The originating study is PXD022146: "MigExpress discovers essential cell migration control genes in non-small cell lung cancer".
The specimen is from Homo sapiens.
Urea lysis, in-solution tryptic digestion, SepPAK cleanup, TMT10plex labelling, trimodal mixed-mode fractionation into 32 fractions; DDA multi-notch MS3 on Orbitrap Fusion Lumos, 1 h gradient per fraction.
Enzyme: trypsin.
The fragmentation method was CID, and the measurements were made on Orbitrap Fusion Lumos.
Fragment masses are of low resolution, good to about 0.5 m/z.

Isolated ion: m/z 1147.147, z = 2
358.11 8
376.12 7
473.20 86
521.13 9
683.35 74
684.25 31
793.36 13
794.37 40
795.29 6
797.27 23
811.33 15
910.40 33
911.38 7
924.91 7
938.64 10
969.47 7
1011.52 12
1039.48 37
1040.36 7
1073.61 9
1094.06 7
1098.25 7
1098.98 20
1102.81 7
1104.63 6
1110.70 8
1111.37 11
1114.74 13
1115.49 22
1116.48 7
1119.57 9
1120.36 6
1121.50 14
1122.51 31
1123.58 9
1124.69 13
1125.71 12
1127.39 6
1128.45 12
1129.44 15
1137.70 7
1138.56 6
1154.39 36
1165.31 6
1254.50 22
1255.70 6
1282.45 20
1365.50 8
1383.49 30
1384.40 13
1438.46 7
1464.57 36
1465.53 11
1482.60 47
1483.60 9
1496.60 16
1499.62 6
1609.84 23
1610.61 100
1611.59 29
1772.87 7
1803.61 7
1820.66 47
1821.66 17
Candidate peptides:
1. (tmt)-QYYLLEDQTVQPLPK(tmt)	confident
Modified residues: a TMT 6/10/11-plex tag on the N-terminus and a TMT 6/10/11-plex tag on K15; Chemical formula: C101[13C]8H171N21[15N]2O30; Calculated monoisotopic mass: 2292.2771 Da; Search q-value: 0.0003; From protein: Microspherule protein 1 (MCRS1, Q96EZ8); Protein positions: 260-274
Labelled peaks: 1610.61 b11; 473.20 y2; 683.35 y4; 1820.66 b13; 1482.60 b10; 1039.48 b6; 1154.39 b7; 1464.57 b10-H2O; 910.40 y6; 1122.51 y8-NH3; 1383.49 b9 or y10; 1611.59 b11 iso1; 1609.84 y12; 797.27 b4; 1254.50 y9; 1282.45 b8; 1821.66 b13 iso1; 1496.60 y11; 811.33 y5; 1121.50 y8-H2O; 793.36 y5-H2O; 1011.52 y7; 1123.58 y8-NH3 iso1; 1483.60 b10 iso1; 521.13 b2; 911.38 y6 iso1; 1803.61 b13-NH3; 1040.36 b6 iso1; 1772.87 y13; 376.12 y1; 1255.70 y9 iso1